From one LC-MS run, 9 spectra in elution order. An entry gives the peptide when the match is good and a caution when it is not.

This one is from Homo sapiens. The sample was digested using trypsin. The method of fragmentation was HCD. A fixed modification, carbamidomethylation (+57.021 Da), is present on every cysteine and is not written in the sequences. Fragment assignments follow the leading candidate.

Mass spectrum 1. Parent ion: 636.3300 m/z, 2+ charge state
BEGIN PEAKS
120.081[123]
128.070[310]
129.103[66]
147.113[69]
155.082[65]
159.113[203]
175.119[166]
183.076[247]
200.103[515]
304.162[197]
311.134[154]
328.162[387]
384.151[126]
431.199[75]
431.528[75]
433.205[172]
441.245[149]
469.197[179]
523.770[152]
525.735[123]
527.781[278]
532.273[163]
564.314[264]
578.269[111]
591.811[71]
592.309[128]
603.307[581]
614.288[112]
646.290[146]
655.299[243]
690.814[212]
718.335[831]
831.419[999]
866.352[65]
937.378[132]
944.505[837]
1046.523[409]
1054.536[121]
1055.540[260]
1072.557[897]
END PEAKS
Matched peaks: 831.419 = y7, 1072.557 = y9, 944.505 = y8, 718.335 = y6, 603.307 = y5, 200.103 = b2, 328.162 = b3, 527.781 = y9-18^2+, 1055.540 = y9-17, 183.076 = b2-17, 304.162 = y2, 433.205 = y3, 175.119 = y1, 532.273 = y4, 311.134 = b3-17, 441.245 = b4, 591.811 = y10-18^2+
Matches:
#1 AQQLLDAVEQ[Deamidated]R [90%]
Formula: C53H90N16O20
Error: -4.9 ppm
Residues whose order the peaks leave open: A1-Q2

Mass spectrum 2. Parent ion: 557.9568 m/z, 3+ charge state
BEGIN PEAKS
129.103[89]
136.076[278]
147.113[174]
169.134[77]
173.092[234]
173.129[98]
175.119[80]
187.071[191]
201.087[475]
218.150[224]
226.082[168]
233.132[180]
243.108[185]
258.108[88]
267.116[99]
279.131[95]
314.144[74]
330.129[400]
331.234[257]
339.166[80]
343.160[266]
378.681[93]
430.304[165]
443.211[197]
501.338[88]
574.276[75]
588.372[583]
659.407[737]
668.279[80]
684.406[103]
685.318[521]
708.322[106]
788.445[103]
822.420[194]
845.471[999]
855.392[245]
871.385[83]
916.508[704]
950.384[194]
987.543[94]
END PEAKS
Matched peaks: 845.471 = y9, 659.407 = y7, 916.508 = y10, 588.372 = y6, 685.318 = b6, 201.087 = b2, 330.129 = b3, 331.234 = y3, 173.092 = a2, 218.150 = y2, 443.211 = b4, 187.071 = int. GE, 243.108 = int. NQ, 147.113 = y1, 430.304 = y4, 788.445 = y8, 987.543 = y11, 129.103 = y1-18, 501.338 = y5, 258.108 = int. AGE, 314.144 = int. NQA
Matches:
#1 AEQ[Deamidated]INQAAGEASAVLAK [99%]
Formula: C70H118N20O27
Error: +0.6 ppm
Residues whose order the peaks leave open: A1-E2, N5-Q6

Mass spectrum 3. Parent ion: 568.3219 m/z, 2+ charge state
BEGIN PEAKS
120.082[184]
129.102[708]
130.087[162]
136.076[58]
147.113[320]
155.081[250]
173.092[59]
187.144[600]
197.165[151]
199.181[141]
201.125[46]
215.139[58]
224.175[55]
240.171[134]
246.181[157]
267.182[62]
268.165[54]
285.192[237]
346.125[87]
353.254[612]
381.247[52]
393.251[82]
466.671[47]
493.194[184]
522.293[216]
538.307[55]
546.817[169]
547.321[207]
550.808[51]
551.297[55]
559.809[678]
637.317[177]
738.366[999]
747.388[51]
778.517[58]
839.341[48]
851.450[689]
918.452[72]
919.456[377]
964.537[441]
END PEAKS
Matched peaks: 738.366 = y6, 129.102 = y1-18, 851.450 = y7, 559.809 = parent-17^2+, 187.144 = int. IT-28, 964.537 = y8, 147.113 = y1, 285.192 = b2, 522.293 = y4, 120.082 = immonium F, 493.194 = int. TDEF, 637.317 = y5, 130.087 = y1-17, 246.181 = y2, 346.125 = int. TDE, 393.251 = y3, 267.182 = b2-18, 215.139 = int. IT, 268.165 = b2-17, 381.247 = b3-17
Matches:
#1 [Carbamyl]-KLITDEFVK [99%]
Formula: C52H86N12O16
Error: +0.7 ppm
Residues whose order the peaks leave open: none

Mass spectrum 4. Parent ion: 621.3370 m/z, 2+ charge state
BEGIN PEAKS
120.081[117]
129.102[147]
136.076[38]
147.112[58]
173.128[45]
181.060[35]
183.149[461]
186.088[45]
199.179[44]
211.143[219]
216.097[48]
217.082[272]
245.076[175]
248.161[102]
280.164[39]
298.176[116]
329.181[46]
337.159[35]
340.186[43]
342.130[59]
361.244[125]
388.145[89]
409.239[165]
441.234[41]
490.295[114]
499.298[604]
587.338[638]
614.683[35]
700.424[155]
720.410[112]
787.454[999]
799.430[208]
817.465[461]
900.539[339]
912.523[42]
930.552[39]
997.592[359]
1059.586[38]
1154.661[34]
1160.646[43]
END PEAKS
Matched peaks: 787.454 = y7, 587.338 = y5, 499.298 = y9^2+, 183.149 = int. PL-28, 997.592 = y9, 900.539 = y8, 217.082 = a2, 211.143 = int. PL, 245.076 = b2, 700.424 = y6, 129.102 = y1-18, 361.244 = y3, 298.176 = int. PLS, 248.161 = y2, 342.130 = b3, 147.112 = y1, 340.186 = int. EPL, 441.234 = int. PELT, 280.164 = int. PLS-18
Matches:
#1 N[Deamidated]EPLSLPELTK [99%]
Formula: C55H92N12O20
Error: +3.5 ppm
Residues whose order the peaks leave open: N1-E2, P7-E8

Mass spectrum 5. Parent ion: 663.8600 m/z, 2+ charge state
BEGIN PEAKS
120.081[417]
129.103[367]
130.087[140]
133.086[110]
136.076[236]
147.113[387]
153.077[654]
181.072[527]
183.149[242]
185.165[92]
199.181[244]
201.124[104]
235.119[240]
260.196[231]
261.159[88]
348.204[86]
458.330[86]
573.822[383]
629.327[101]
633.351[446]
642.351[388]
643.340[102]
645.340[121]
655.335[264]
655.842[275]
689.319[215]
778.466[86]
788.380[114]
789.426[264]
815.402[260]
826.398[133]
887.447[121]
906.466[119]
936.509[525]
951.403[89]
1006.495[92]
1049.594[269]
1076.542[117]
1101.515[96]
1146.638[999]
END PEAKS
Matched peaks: 1146.638 = y10, 153.077 = a1, 181.072 = b1, 936.509 = y8, 120.081 = immonium F, 147.113 = y1, 573.822 = y10^2+, 129.103 = y1-18, 655.842 = parent-17^2+ iso1, 1049.594 = y9, 655.335 = parent-17^2+, 789.426 = y7, 260.196 = y2, 130.087 = y1-17, 261.159 = int. LF, 458.330 = y4
Matches:
#1 [Carbamyl]-HPLFSEDVVLK [99%]
Formula: C61H95N15O18
Error: +5.6 ppm
Residues whose order the peaks leave open: S5-D7

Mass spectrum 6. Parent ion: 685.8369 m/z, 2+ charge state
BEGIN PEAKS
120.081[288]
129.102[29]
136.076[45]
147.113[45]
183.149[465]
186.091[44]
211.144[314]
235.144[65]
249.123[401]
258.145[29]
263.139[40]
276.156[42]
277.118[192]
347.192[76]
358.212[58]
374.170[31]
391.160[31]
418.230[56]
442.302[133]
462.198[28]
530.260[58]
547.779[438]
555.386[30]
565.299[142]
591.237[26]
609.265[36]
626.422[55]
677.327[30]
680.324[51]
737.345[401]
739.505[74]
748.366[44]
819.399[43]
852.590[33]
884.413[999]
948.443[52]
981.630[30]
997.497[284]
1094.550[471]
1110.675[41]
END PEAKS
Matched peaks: 884.413 = y8, 1094.550 = y10, 183.149 = int. PL-28, 547.779 = y10^2+, 249.123 = a2, 737.345 = y7, 211.144 = int. PL, 120.081 = immonium F, 997.497 = y9, 277.118 = b2, 565.299 = y5, 347.192 = y3, 530.260 = int. PLFGD, 358.212 = int. PLF, 418.230 = y4, 680.324 = y6, 147.113 = y1, 276.156 = y2, 374.170 = b3, 391.160 = int. GDFA, 677.327 = parent-17^2+, 258.145 = y2-18, 129.102 = y1-18
Matches:
#1 FQ[Deamidated]PLFGDFAAEK [99%]
Formula: C66H91N13O19
Error: +2.8 ppm
Residues whose order the peaks leave open: F1-Q2

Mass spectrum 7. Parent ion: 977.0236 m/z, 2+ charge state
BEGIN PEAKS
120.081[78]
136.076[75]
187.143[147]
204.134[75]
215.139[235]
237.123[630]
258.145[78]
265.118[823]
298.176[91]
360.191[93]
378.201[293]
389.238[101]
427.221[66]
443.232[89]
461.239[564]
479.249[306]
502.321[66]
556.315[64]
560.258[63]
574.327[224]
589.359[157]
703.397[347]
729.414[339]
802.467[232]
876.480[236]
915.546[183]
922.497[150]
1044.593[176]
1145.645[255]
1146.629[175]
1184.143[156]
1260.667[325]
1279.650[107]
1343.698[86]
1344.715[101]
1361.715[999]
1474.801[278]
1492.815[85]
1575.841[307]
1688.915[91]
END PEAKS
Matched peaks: 1361.715 = y12, 265.118 = b2, 237.123 = a2, 461.239 = b4-18, 703.397 = y6, 1260.667 = y11, 1575.841 = y14, 479.249 = b4, 378.201 = b3, 1474.801 = y13, 1145.645 = y10, 215.139 = int. LT, 802.467 = y7, 574.327 = b5-18, 915.546 = y8, 1044.593 = y9, 589.359 = y5, 187.143 = int. LT-28, 389.238 = y3, 360.191 = b3-18, 1688.915 = y15, 1343.698 = y12-18, 258.145 = y2-18, 136.076 = immonium Y, 502.321 = y4
Matches:
#1 TYLTITDTQ[Deamidated]LVNSLLEK [99%]
Formula: C87H145N19O31
Error: -1.4 ppm
Residues whose order the peaks leave open: T1-Y2, L15-K17

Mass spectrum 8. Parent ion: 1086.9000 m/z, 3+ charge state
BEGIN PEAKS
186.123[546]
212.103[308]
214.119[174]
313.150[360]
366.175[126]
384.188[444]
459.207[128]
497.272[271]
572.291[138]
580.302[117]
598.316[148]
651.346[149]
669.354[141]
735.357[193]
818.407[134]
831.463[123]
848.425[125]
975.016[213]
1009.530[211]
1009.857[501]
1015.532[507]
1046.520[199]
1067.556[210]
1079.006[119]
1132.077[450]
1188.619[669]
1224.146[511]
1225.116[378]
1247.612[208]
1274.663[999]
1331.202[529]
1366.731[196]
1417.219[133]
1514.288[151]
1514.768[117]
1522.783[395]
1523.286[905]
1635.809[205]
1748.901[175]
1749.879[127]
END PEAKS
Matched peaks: 1274.663 = y25^2+, 1523.286 = y30^2+ iso1, 1188.619 = y23^2+, 186.123 = a2, 1331.202 = y26^2+, 1224.146 = y24^2+, 1015.532 = y30^3+, 1132.077 = y22^2+, 384.188 = int. PNTA, 1522.783 = y30^2+, 313.150 = int. PNT, 212.103 = int. PN, 497.272 = int. PNTAL, 975.016 = y19^2+, 1067.556 = y21^2+, 1247.612 = y12, 1635.809 = y16, 1366.731 = y27^2+, 1748.901 = y17, 214.119 = b2, 1514.288 = y30-17^2+, 598.316 = int. PNTALT, 818.407 = y16^2+, 1417.219 = y28^2+, 831.463 = y8
Matches:
#1 NVPNTALTALENASILTSSLTAEDDRGGSVIK selected as M+1 [60%]
#2 NVPN[Deamidated]TALTALENASILTSSLTAEDDRGGSVIK [30%]

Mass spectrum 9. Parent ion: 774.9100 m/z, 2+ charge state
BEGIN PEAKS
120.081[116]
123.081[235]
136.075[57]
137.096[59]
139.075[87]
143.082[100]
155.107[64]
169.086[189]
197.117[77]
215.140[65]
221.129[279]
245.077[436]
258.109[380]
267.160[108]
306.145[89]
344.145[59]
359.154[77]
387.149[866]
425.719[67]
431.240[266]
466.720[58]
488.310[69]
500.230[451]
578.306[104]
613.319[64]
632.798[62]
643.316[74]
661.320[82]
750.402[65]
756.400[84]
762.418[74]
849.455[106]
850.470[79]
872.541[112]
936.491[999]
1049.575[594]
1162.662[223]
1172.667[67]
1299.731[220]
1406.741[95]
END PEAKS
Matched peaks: 936.491 = y8, 387.149 = b3, 1049.575 = y9, 500.230 = b4, 245.077 = int. DE, 258.109 = b2, 431.240 = y3, 1162.662 = y10, 120.081 = immonium F, 849.455 = y7, 578.306 = y4, 143.082 = b1, 1406.741 = y12, 359.154 = a3, 762.418 = y6, 613.319 = b5
Matches:
#1 [Carbamyl]-VDELISSAIFHFK [99%]
Formula: C72H109N17O21
Error: +4.6 ppm
Residues whose order the peaks leave open: A8-I9, H11-K13